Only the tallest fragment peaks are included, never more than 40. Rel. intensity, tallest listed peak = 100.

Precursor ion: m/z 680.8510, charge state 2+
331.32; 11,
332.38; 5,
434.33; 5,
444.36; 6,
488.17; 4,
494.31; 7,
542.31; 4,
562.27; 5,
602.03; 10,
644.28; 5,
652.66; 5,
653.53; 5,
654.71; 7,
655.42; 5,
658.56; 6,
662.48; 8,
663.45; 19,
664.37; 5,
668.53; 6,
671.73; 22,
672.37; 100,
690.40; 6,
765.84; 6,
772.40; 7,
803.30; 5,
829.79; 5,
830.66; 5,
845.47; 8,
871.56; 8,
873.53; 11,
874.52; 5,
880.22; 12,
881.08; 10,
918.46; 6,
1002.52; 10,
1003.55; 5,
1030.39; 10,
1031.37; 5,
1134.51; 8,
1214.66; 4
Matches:
#1 ASAEETQEAILAK (99%)
PTMs: none
Formula: C57H97N15O23
Mass error: -0.5 ppm
Intensity explained: 30%
Stretches of unproven order: A1-S2, A3-E4, E8-A9, L11-A12
Identified fragments:
y3 331.32
y4 444.36
b5 488.17
y11(2+) 602.03
y6 644.28
p-18(2+) 671.73
y7 772.40
y8 873.53
y8 13C 874.52
y9 1002.52
y9 13C 1003.55
b10 1030.39
b10 13C 1031.37
b12 1214.66

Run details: Species listed for the study: Bathymodiolus thermophilus and Bathymodiolus azoricus. The sample: material: gill tissue. Protease used: trypsin. Fragments were measured at unit resolution, so match them within 0.5 m/z.